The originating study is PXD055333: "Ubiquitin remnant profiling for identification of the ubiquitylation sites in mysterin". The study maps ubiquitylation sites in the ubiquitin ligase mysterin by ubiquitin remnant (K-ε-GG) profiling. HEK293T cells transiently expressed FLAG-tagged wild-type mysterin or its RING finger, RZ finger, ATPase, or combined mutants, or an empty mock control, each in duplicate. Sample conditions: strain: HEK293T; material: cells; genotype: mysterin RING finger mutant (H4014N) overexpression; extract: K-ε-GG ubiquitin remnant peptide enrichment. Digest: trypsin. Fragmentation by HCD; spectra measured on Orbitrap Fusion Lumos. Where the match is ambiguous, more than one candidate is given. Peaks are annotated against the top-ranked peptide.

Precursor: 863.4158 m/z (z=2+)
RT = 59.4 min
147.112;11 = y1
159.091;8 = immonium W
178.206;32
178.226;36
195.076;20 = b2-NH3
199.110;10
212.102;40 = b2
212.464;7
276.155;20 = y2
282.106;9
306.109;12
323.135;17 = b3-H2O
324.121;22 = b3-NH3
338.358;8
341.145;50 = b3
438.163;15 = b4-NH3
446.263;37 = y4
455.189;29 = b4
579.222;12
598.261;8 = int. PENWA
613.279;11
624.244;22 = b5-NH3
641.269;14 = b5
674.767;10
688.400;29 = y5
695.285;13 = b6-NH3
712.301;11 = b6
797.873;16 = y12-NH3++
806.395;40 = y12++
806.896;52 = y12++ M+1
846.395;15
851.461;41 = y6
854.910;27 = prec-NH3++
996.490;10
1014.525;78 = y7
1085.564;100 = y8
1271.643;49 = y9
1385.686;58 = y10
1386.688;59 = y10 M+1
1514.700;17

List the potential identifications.
NPENWAYYK[+114.0429]GLEK (prob. 99%)

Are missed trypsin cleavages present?
No, none.